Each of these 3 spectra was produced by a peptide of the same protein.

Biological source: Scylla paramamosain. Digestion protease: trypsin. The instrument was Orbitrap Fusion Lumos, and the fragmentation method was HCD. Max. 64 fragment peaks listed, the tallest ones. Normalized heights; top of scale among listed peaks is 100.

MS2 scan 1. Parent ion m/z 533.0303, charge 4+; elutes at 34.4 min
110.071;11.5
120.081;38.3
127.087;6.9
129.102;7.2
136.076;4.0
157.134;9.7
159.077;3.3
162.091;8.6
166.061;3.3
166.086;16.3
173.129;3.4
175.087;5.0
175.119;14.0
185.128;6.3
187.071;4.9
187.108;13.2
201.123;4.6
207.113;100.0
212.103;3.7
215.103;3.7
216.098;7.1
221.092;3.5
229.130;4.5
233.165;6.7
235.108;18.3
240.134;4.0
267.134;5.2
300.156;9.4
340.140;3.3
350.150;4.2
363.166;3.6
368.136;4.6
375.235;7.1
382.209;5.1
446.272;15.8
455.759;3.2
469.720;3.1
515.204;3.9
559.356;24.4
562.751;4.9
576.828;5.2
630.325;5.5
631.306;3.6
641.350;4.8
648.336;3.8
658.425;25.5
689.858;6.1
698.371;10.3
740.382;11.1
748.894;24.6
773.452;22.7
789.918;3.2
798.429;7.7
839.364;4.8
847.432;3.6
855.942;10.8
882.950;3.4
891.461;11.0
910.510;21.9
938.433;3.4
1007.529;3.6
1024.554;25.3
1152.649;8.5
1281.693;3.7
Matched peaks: y1 (175.119); y3 (375.235); y4 (446.272); y5 (559.356); y6 (658.425); y7 (773.452); y8 (910.510); y8²⁺ (455.759); y9 (1024.554); y10 (1152.649); y10²⁺ (576.828); y11 (1281.693); y11²⁺ (641.350); y12²⁺ (698.371); y13²⁺ (748.894); y14²⁺ (798.429); y15²⁺ (855.942); y16²⁺ (891.461); b2 (235.108); y9-NH3 (1007.529); y12-NH3²⁺ (689.858); y13-NH3²⁺ (740.382); y14-NH3²⁺ (789.918); y15-NH3²⁺ (847.432); y16-NH3²⁺ (882.950); a2 (207.113); int IA-CO (157.134); int AD-CO (159.077); int VT-CO (173.129); int IA (185.128); int AD (187.071); int DV-CO (187.108); int VT (201.123); int DV (215.103); int TN (216.098); int IAD (300.156); imm(H) (110.071); imm(F) (120.081)
Proposed peptides:
- SFIADVTNEKNHDVLATVR (prob. 99%)

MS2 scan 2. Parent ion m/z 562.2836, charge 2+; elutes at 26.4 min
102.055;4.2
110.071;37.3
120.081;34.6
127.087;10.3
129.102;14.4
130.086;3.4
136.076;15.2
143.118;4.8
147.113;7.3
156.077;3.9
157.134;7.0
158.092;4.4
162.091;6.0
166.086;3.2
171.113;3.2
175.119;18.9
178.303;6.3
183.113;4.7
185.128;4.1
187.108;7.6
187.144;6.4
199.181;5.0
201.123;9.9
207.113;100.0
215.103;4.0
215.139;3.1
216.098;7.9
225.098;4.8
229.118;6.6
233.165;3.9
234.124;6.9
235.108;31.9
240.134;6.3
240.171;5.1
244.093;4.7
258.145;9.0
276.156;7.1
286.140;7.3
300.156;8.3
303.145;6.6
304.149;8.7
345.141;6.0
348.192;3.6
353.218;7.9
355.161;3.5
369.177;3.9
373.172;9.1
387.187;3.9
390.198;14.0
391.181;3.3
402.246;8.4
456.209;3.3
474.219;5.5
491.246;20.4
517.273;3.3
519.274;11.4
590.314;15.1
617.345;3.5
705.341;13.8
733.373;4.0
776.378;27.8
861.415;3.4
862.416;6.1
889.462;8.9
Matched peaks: y1 (147.113); y2 (276.156); y3 (390.198); y4 (491.246); y5 (590.314); y6 (705.341); y7 (776.378); y8 (889.462); b2 (235.108); b3 (348.192); y1-H2O (129.102); y1-NH3 (130.086); y2-H2O (258.145); y3-NH3 (373.172); y4-NH3 (474.219); a2 (207.113); int IA-CO (157.134); int VT-H2O (183.113); int IA (185.128); int DV-CO (187.108); int VT (201.123); int DV (215.103); int TN (216.098); int NE (244.093); int ADV (286.140); int IAD (300.156); int TNE (345.141); int ADVT (387.187); imm(E) (102.055); imm(F) (120.081)
Proposed peptides:
- SFIADVTNEK (prob. 99%)

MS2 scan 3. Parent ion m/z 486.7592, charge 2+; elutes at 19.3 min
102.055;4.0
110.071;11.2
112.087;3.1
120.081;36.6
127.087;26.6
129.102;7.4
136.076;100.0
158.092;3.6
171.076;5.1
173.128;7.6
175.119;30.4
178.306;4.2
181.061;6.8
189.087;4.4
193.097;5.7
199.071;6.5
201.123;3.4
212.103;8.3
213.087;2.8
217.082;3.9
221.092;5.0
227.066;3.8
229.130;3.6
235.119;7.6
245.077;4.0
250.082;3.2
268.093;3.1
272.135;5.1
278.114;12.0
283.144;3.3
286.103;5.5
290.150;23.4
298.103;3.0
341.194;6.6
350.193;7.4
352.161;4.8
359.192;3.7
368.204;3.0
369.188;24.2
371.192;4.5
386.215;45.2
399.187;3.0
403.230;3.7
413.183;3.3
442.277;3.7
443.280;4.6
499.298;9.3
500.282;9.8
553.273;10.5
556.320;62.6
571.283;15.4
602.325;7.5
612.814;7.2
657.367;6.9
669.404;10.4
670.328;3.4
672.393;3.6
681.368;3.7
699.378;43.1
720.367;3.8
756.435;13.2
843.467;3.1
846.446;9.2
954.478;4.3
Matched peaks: y1 (175.119); y3 (386.215); y4 (499.298); y5 (556.320); y6 (669.404); y7 (756.435); y8 (843.467); b2 (217.082); y1-NH3 (158.092); y2-NH3 (272.135); y3-H2O (368.204); y3-NH3 (369.188); b2-H2O (199.071); b3-H2O (286.103); b4-H2O (399.187); a1 (102.055); a2 (189.087); imm(R-NH3) (112.087)
Proposed peptides:
- ESSLGLPNR (prob. 99%)

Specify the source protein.
Tyrosinase copper-binding domain-containing protein (O3P69_015327, A0AAW0T6A2).

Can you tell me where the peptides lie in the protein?
SFIADVTNEK (484-493), SFIADVTNEKNHDVLATVR (484-502), ESSLGLPNR (582-590).

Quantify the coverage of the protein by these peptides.
Residues covered: 28; residues in the protein: 674; coverage: 4%.